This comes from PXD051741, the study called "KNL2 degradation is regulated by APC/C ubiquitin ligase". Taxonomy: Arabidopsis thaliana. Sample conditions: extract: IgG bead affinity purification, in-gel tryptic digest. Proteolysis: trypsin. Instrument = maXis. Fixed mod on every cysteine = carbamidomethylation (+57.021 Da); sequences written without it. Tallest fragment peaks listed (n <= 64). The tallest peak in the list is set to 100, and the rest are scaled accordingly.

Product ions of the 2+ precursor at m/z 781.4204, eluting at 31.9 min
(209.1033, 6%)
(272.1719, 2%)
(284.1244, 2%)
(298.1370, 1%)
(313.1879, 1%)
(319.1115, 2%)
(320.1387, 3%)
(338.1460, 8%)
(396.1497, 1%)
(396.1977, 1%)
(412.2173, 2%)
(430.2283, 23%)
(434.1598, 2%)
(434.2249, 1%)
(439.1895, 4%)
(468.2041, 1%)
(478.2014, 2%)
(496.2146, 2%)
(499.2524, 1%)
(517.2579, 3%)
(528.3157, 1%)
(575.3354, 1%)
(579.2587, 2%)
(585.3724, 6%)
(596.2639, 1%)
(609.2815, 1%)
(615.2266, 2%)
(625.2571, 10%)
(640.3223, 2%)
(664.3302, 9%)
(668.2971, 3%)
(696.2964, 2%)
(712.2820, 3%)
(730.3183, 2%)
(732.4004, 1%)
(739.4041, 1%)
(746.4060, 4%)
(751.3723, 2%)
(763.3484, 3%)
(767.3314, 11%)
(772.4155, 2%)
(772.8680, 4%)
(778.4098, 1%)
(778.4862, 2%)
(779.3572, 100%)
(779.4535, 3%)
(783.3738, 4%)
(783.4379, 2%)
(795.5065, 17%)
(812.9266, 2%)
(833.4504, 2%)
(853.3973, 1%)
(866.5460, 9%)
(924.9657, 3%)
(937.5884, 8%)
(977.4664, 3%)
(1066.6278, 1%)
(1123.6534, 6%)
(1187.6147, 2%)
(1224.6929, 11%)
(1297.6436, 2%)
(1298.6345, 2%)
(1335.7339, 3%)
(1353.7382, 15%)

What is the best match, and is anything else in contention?
AHETGEAAPIPITVR (confidence 0.99)

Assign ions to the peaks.
y7: 795.5065
y13: 1353.7382
b8: 767.3314
y12: 1224.6929
b6: 625.2571
y8: 866.5460
b3: 338.1460
y9: 937.5884
y5: 585.3724
b2: 209.1033
y11: 1123.6534
b4: 439.1895
b10: 977.4664
y13-H2O: 1335.7339
b3-H2O: 320.1387
a7: 668.2971
b5-H2O: 478.2014
b7: 696.2964
b12: 1187.6147
prec-H2O++: 772.4155
b5: 496.2146
y7-NH3: 778.4862
y10: 1066.6278

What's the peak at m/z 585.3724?
The ion at m/z 585.3724 is y5, corresponding to the last 5 residues (PITVR), charge 1+.